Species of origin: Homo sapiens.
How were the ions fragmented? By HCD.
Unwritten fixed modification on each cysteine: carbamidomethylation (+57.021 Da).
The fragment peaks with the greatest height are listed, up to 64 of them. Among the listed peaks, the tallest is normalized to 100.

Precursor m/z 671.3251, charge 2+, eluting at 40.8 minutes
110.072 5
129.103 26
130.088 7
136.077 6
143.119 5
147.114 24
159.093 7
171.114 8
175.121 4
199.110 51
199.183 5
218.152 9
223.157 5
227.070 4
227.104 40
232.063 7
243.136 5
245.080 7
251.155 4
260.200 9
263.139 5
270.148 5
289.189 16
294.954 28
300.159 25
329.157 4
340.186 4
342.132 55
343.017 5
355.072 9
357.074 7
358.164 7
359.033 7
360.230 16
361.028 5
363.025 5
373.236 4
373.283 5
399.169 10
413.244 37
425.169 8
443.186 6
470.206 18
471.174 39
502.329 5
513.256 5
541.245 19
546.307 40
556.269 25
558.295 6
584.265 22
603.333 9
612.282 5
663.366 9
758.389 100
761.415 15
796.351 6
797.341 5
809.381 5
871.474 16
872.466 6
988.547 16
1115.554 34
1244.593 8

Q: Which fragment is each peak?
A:
129.103	y1-H2O+
130.088	y1-NH3+
147.114	y1+
159.093	imm W
199.110	a2+
218.152	y2+
227.070	int(ED-H2O)
227.104	b2+
243.136	int(EL)
245.080	int(ED)
289.189	y3+
342.132	b3+
358.164	int(DEL)
360.230	y4+
399.169	int(PDW)
470.206	int(PDWA)
471.174	b4+
541.245	int(PDWAA)
546.307	y5+
556.269	a5+
584.265	b5+
612.282	int(PDWAAA)
758.389	y7+
796.351	b7+
871.474	y8+
1115.554	y10+
1244.593	y11+

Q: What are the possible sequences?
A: PEDELPDWAAAK (prob. 0.99)

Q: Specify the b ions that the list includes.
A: b2, b3, b4, b5 and b7.